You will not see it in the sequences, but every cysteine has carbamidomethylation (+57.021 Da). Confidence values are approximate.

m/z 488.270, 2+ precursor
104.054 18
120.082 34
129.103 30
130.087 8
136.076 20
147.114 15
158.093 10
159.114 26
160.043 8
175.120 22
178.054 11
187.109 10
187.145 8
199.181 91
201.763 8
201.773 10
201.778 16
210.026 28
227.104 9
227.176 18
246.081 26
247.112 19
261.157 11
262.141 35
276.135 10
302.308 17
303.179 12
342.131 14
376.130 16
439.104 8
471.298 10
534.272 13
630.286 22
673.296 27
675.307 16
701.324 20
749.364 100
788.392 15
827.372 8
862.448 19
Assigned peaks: y1 147.114 | y2 261.157 | y4 534.272 | y6 749.364 | y7 862.448 | b2 227.176 | y1-18 129.103 | y1-17 130.087 | a2 199.181 | int(SQC) 376.130
Hits:
- IISQCLNK [very strong]
Calculated monoisotopic mass: 974.5219 Da
Matched intensity: 39%
Protein: NADH dehydrogenase [ubiquinone] iron-sulfur protein 2, mitochondrial (NDUFS2, P17694)
Residues: 343-350
Species: Bos taurus
Measured neutral mass: 974.525 Da
Order not shown by the fragments: S3-Q4, C5-L6

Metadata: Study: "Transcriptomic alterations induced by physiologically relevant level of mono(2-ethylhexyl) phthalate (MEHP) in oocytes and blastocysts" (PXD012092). Taxon: Bos taurus. Recorded for this sample: material: in vitro matured oocytes (pool of 200). Digestion: trypsin. Note that the instrument was Q Exactive.